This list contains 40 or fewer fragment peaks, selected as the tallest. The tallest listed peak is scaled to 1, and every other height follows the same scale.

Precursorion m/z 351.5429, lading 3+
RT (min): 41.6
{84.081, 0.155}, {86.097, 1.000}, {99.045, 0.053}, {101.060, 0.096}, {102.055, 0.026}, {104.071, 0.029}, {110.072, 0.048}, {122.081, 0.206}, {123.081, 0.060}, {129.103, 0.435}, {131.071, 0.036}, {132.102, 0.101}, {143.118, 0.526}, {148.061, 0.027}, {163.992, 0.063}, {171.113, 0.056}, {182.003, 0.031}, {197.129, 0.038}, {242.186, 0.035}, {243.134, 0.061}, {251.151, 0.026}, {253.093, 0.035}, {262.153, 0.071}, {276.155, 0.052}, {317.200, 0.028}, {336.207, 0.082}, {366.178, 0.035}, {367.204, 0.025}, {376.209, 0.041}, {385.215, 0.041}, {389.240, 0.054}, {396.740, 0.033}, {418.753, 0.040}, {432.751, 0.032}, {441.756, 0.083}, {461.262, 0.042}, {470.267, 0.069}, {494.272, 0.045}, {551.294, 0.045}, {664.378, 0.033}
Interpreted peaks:
ion	m/z
y1	132.102
y3	389.240
y7++	441.756
b2	171.113
b5	551.294
b6	664.378
b7++	396.740
b8++	461.262
y2-H2O	243.134
y7-H2O++	432.751
a2	143.118
internal LK	242.186
internal HI	251.151
internal DH	253.093
internal DHI	366.178
internal LKDH	494.272
imm(K-NH3)	84.081
imm(L/I)	86.097
imm(E)	102.055
imm(H)	110.072
Putative peptide: GLKDHIKEI
Probability: 0.50
Other contenders: GLKDHLKEI 0.50
Neutral mass: 1051.607 Da

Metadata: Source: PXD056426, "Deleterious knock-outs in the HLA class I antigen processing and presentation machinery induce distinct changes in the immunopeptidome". The material is from Homo sapiens. Recorded for this sample: strain: HAP1; material: cultured cells; extract: HLA class I immunopeptides (W6/32 immunoprecipitation). Take into account that no protease digestion was applied to these peptides. Setup: Q Exactive HF, HCD.